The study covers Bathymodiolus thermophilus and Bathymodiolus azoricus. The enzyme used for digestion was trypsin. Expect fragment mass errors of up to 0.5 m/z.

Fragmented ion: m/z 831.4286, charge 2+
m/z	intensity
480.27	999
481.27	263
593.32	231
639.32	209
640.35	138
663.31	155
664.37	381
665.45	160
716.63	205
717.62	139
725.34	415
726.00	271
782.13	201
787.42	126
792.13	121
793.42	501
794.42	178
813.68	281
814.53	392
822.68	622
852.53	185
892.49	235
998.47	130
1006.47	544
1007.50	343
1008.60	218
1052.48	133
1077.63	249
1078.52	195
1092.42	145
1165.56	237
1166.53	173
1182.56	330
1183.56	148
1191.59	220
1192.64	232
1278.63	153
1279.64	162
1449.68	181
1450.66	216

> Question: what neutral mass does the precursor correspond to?
M = (m/z − 1.00728) × 2 = 1660.843 Da.

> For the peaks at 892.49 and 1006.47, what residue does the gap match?
The peaks are 113.98 apart, matching asparagine (N) with residue mass 114.04.

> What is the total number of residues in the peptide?
16 amino acid residues.

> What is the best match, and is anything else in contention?
VIGNSNANVEAIGFEK
Confidence: 99%
Runners-up: nothing close

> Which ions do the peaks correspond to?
{"480.27": "y4+", "481.27": "y4+ isotope", "593.32": "y5+", "639.32": "b7-NH3+", "664.37": "y6+", "665.45": "y6+ isotope", "725.34": "y14++", "782.13": "y15++", "793.42": "y7+", "794.42": "y7+ isotope", "822.68": "precursor-H2O++", "892.49": "y8+", "998.47": "b10+", "1006.47": "y9+", "1007.50": "y9+ isotope", "1052.48": "b11-NH3+", "1077.63": "y10+", "1078.52": "y10+ isotope", "1165.56": "b12-NH3+", "1166.53": "b12-NH3+ isotope", "1182.56": "b12+", "1183.56": "b12+ isotope", "1191.59": "y11+", "1278.63": "y12+", "1449.68": "y14+"}

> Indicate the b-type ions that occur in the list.
b10 and b12.

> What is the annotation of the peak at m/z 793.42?
Ion: y7+. m/z: 793.42. Corresponds to the last 7 residues (EAIGFEK), charge 1+.

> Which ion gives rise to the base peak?
The peak at m/z 480.27 comes from y4+, that is, the last 4 residues (GFEK), charge 1+.